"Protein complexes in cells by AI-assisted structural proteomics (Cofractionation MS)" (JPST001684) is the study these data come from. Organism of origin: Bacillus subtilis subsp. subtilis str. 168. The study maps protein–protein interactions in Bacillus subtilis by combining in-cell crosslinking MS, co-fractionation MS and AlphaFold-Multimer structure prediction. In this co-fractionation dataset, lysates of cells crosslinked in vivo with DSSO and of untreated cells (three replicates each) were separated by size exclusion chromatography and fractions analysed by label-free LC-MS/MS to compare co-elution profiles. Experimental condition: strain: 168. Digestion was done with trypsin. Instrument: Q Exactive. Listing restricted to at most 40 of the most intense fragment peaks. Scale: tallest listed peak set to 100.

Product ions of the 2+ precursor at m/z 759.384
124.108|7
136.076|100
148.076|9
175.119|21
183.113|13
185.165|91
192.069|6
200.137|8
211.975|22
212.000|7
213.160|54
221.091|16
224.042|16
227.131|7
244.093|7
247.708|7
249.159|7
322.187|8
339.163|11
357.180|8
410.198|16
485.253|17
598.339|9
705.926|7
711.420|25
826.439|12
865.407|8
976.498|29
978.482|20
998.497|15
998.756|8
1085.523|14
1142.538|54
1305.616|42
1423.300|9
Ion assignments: y1 +R at 175.119; y2 +F at 322.187; y3 +Y at 485.253; y4 +I at 598.339; y5 +L at 711.420; y6 +D at 826.439; y8 +GD at 998.497; y9 +S at 1085.523; y10 +G at 1142.538; y11 +Y at 1305.616; b2 +VL at 213.160; a2 at 185.165; internal-YG at 221.091; Y immonium at 136.076
ID: VLYGSGDDLIYFR (confidence 0.99)
PTMs: none
Formula: C71H104N16O21
Monoisotopic mass: 1516.7562 Da
Bond coverage: 10 of 12
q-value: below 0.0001
From protein: UvrABC system protein A (uvrA, O34863)
Observed mass: 1516.753 Da